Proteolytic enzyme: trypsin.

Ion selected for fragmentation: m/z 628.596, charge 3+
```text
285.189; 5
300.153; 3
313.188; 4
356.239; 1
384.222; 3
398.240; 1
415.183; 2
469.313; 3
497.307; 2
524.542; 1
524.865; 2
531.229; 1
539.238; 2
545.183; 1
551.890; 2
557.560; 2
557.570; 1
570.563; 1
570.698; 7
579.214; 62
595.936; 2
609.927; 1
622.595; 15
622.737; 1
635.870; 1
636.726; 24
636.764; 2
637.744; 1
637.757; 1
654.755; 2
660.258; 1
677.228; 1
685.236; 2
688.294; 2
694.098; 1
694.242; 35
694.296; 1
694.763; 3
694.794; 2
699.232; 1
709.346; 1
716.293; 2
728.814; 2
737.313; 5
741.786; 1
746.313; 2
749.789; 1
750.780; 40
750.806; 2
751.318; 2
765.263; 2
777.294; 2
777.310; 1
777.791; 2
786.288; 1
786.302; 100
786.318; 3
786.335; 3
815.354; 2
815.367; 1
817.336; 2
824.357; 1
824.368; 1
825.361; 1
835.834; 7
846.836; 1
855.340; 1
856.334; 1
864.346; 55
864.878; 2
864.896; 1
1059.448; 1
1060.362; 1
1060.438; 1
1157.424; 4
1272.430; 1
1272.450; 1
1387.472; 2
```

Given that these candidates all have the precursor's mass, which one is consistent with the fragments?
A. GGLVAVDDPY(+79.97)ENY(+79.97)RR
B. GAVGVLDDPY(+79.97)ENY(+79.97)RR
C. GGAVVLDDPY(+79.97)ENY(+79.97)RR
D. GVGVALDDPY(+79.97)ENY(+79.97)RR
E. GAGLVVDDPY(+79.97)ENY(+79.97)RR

GVGVALDDPY(+79.97)ENY(+79.97)RR, option D. In terms of matched b and y ions, the counts are 12 for A, 13 for B, 13 for C, 17 for D and 12 for E.

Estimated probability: 99%
Peak annotations:
688.29 → y4+
817.34 → y5+
1060.36 → y6+
1157.42 → y7+
579.21 → y7++
1272.45 → y8+
636.73 → y8++
1387.47 → y9+
694.24 → y9++
750.78 → y10++
786.30 → y11++
835.83 → y12++
557.56 → y12+++
864.35 → y13++
313.19 → b4+
384.22 → b5+
497.31 → b6+
855.34 → b14++
570.70 → y7-NH3++
685.24 → y9-H2O++
741.79 → y10-H2O++
777.29 → y11-H2O++
777.79 → y11-NH3++
709.35 → b8-H2O+
469.31 → a6+
595.94 → precursor-H3PO4+++
622.60 → precursor-H2O+++
300.15 → internal-ALD
415.18 → internal-ALDD